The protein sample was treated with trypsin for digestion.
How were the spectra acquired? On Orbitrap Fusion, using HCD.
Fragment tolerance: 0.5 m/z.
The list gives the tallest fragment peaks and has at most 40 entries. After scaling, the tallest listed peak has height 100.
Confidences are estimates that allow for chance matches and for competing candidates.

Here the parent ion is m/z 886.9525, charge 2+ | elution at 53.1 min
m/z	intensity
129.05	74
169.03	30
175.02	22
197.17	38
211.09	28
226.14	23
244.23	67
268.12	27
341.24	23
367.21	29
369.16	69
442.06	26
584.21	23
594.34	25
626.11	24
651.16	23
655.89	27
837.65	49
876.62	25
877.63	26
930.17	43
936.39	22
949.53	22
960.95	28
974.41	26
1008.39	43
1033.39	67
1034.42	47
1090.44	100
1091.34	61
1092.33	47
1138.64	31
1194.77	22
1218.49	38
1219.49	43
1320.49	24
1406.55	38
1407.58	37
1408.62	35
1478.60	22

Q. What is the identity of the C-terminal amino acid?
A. The residue is arginine (R).

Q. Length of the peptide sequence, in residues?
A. It contains 18 residues.

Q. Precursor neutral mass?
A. M = (m/z − 1.00728) × 2 = 1771.890 Da.

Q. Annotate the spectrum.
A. 175.02 is y1 +R, 369.16 is y3 +PP, 594.34 is y5 +PQ, 651.16 is y6 +G, 936.39 is y9 +GPM, 1033.39 is y10 +P, 1090.44 is y11 +G, 1218.49 is y12 +Q, 1406.55 is y14 +GM, 837.65 is y17²⁺ +PVA, 197.17 is b2 +VP, 367.21 is b4 +VA, 974.41 is b11-NH3, 169.03 is a2, 268.12 is a3, 877.63 is precursor-H2O²⁺, 1034.42 is y10 iso1, 1091.34 is y11 iso1, 1407.58 is y14 iso1

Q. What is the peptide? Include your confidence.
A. VPVAGMQGPGPMGPQPPR
ID confidence: 99%
Other contenders: none in contention

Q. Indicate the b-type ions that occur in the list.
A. b2 and b4.

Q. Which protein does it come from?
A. Cleavage stimulation factor, 3' pre-RNA, subunit 2 (cstf2.L, Q7ZYT8), residues 433 to 450.